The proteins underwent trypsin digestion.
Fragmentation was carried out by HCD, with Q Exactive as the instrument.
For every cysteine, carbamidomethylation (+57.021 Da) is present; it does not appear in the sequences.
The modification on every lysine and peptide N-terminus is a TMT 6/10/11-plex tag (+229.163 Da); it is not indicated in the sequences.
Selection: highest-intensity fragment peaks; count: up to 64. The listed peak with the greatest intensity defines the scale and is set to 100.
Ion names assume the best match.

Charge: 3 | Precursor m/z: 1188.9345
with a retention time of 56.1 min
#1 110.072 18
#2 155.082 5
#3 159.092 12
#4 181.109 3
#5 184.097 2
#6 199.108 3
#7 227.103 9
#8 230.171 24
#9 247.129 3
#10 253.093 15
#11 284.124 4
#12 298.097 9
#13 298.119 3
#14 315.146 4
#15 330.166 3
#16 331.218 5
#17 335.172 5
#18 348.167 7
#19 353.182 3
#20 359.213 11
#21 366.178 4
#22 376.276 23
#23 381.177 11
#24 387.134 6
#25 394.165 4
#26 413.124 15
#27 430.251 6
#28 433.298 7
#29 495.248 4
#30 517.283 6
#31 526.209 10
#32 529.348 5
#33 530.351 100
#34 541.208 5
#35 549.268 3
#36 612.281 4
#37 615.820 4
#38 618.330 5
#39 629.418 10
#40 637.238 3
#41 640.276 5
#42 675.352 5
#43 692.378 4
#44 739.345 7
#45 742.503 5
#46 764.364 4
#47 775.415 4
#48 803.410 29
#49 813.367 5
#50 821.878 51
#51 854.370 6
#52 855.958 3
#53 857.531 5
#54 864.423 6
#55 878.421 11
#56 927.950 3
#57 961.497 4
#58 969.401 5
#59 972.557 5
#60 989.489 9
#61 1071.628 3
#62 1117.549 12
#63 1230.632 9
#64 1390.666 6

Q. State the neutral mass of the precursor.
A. (m/z − 1.00728) × 3 = 3563.782 Da.

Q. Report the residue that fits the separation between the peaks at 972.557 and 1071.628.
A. The residue mass of valine (V) is 99.068, which matches the gap of 99.071.

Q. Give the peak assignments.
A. 530.351 is y3; 821.878 is b12^2; 803.410 is b6; 230.171 is whole tag; 376.276 is y1; 110.072 is immonium H; 253.093 is int(HD); 413.124 is int(CHD); 1117.549 is b8; 159.092 is immonium W; 878.421 is b13^2; 359.213 is b1; 381.177 is int(PGPE); 629.418 is y4; 526.209 is int(LCHD); 1230.632 is b9; 989.489 is b7; 298.097 is int(CH); 227.103 is int(PE); 433.298 is y2; 387.134 is int(PEC); 430.251 is b2; 517.283 is b3; 1390.666 is b10; 618.330 is b4; 675.352 is b5; 155.082 is int(PG); 813.367 is b12-NH3^2; 640.276 is int(PGPECV); 972.557 is y7; 857.531 is y6; 331.218 is a1; 742.503 is y5; 541.208 is int(PGPEC); 315.146 is int(QW); 366.178 is int(HDL); 284.124 is int(GPE); 961.497 is a7; 764.364 is b11^2; 775.415 is a6; 927.950 is b14^2; 1071.628 is y8; 199.108 is int(PE-CO); 855.958 is y14^2

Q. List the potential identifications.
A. EASTGQWQLCHDLVPGPECVVDDLVPGK - 99%

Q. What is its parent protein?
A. Obscurin (Obscn, A2AAJ9), residues 5509 to 5536.

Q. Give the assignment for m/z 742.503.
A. The ion at m/z 742.503 is y5, corresponding to the last 5 residues (LVPGK), charge 1+.